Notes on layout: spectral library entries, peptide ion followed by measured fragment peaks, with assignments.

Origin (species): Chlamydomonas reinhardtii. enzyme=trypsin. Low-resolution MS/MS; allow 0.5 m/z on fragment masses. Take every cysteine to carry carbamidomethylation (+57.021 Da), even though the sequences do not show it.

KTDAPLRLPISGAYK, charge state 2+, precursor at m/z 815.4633
[310.2,7.7] <y2>
[345.1,11.2] <b3>
[525.3,10.3] <y5>
[551.6,5.7]
[608.4,6.3] <b6-H2O>
[612.5,4.9]
[616.7,4.8]
[643.7,100.0] <y12++>
[647.0,7.0]
[661.0,19.7] <b13++>
[661.9,4.8]
[701.0,13.2] <y13++>
[701.9,12.0]
[720.0,5.8]
[728.5,13.9]
[729.4,4.9]
[733.7,8.8]
[735.4,12.5] <y7>
[736.4,7.9]
[742.7,45.1] <b14++ or y14-H2O++>
[743.4,14.6]
[748.7,12.5]
[751.7,50.4] <y14++>
[752.5,13.6]
[767.0,14.4]
[782.4,7.2] <b7>
[784.8,6.1]
[793.6,6.6]
[794.6,5.9]
[797.7,9.9]
[798.5,9.0]
[802.4,6.9]
[806.7,42.1] <precursor-H2O++>
[807.6,11.9]
[848.5,5.5] <y8>
[870.2,10.3]
[895.6,11.2] <b8>
[896.5,8.4]
[924.4,27.8]
[925.4,6.9]
[937.6,4.7]
[978.1,21.4]
[978.9,23.4]
[1032.5,5.9]
[1052.5,9.6]
[1053.1,13.9]
[1053.7,14.7]
[1104.6,4.7]
[1105.7,17.0] <b10>
[1106.7,12.6] <b10 iso1>
[1107.9,4.9]
[1157.8,4.9]
[1192.7,4.8] <b11>
[1214.7,18.4] <y11>
[1215.8,13.7] <y11 iso1>
[1216.8,5.4]
[1285.9,23.4] <y12>
[1286.9,18.5] <y12 iso1>
[1287.9,7.2]
[1320.9,15.1] <b13>
[1321.9,17.8]
[1322.9,5.0]
[1484.0,5.9]
[1484.9,7.1] <y14-NH3>
Match probability: 99%

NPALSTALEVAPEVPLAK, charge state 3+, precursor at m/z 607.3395
[205.1,4.4]
[233.0,7.3]
[346.3,2.5]
[377.4,47.7] <y7++>
[412.9,12.3] <y8++>
[428.4,5.6] <y4>
[449.4,10.4] <b9++>
[455.4,5.6]
[462.4,2.9] <y9++>
[484.8,3.2]
[489.9,3.4]
[498.9,91.4] <b10++>
[499.9,6.3]
[504.3,13.2]
[505.3,4.8]
[525.6,5.3]
[527.1,4.4]
[529.5,2.5]
[534.3,71.5] <b11++>
[534.9,44.4]
[537.5,8.5]
[583.9,3.7]
[585.1,2.9]
[589.6,6.9]
[594.1,8.3]
[597.6,2.7]
[633.4,8.0]
[634.3,2.6]
[652.4,2.4]
[655.3,2.7]
[656.5,3.2] <y6>
[658.6,9.4]
[659.3,2.4]
[697.1,5.4] <b14++>
[702.0,5.0]
[716.5,5.4]
[737.6,21.3]
[738.6,8.8]
[746.5,7.5]
[747.5,3.6]
[752.7,2.5]
[753.5,100.0] <y7>
[754.5,35.4] <y7 iso1>
[755.5,5.9]
[760.6,3.3]
[768.4,2.5] <b8>
[785.2,2.4]
[794.2,89.8]
[795.0,35.8]
[810.2,4.3]
[824.5,12.6] <y8>
[825.6,5.2] <y8 iso1>
[837.7,4.6] <b17++>
[859.0,2.7]
[897.5,18.8] <b9>
[898.5,6.7] <b9 iso1>
[909.5,4.4]
[910.5,6.9]
[911.6,2.7]
[996.6,7.9] <b10>
[997.6,4.2] <b10 iso1>
[1067.6,11.2] <b11>
[1068.6,6.0] <b11 iso1>
[1073.6,2.6]
Match probability: 99%

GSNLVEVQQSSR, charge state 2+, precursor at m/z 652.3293
[259.1,4.7] <b3>
[262.2,11.8] <y2>
[344.2,11.6] <a4>
[349.2,17.1] <y3>
[372.2,18.2] <b4>
[409.3,6.5]
[426.2,10.5]
[436.3,5.0]
[443.2,7.3] <a5>
[453.3,5.1] <b5-H2O>
[454.3,19.2] <b5-NH3>
[471.3,34.7] <b5>
[472.3,5.5] <b5 iso1>
[477.2,24.3] <y4>
[478.3,5.6] <y4 iso1>
[496.3,13.0]
[497.3,5.2]
[556.0,12.8]
[565.0,13.7]
[567.4,8.5]
[580.6,8.6] <y10++>
[582.3,6.6] <b6-H2O>
[583.3,7.1] <b6-NH3>
[600.3,16.3] <b6>
[603.6,4.7]
[605.4,43.1] <y5>
[606.4,8.2] <y5 iso1>
[613.3,6.7]
[614.3,5.0]
[625.7,19.8]
[626.4,6.0]
[631.3,8.6]
[632.3,7.2]
[633.7,10.0]
[634.6,36.5]
[635.5,8.4]
[636.5,4.7]
[642.7,14.8]
[643.6,51.8] <precursor-H2O++>
[681.4,5.4] <b7-H2O>
[682.4,10.4] <b7-NH3>
[699.4,23.4] <b7>
[700.4,7.4] <b7 iso1>
[704.4,31.7] <y6>
[705.5,9.1] <y6 iso1>
[753.5,11.6]
[754.5,6.3]
[810.5,4.9] <b8-NH3>
[816.5,7.2] <y7-NH3>
[827.5,12.3] <b8>
[833.5,100.0] <y7>
[834.4,31.3] <y7 iso1>
[840.5,10.4]
[841.5,7.0]
[927.5,6.4] <a9>
[928.6,4.6]
[932.5,47.8] <y8>
[933.5,20.3] <y8 iso1>
[955.6,10.9] <b9>
[956.5,4.7] <b9 iso1>
[1042.6,12.9] <b10>
[1043.6,5.2] <b10 iso1>
[1045.7,4.8] <y9>
[1129.6,4.5] <b11>
Match probability: 99%